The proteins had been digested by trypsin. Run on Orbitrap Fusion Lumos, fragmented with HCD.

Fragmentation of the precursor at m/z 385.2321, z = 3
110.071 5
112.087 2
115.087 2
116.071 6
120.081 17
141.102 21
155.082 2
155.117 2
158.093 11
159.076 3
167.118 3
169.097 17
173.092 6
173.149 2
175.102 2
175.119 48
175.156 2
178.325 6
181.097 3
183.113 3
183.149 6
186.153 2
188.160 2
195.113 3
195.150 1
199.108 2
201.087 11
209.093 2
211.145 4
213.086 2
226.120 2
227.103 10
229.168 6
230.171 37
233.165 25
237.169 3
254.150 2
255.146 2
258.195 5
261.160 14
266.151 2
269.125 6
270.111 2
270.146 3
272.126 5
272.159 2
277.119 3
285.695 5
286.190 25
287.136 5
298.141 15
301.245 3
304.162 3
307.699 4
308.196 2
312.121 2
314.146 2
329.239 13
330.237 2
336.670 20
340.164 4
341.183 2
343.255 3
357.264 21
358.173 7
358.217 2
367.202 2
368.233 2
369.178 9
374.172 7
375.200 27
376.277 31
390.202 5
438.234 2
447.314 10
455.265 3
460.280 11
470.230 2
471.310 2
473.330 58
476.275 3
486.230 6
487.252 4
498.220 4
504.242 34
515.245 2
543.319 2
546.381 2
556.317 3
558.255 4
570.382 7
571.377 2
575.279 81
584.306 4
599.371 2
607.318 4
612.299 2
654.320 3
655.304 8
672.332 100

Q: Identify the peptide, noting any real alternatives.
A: IFEPPPPK[+229.1629] (0.98)

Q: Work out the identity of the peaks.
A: imm F = 120.081 | tag ion = 230.171 | a2 = 233.165 | y2^2 = 237.169 | b2 = 261.160 | y3^2 = 285.695 | y1 = 376.277 | b3 = 390.202 | y2 = 473.330 | b4 = 487.252 | a5 = 556.317 | y3 = 570.382 | b5 = 584.306

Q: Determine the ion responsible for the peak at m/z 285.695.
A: The peak at m/z 285.695 is the ion y3^2, which here means the last 3 residues (PPK), charge 2+.

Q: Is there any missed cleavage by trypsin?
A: Missed cleavages: none.

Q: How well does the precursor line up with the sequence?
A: The error is -0.1 ppm, given a calculated m/z of 385.2321.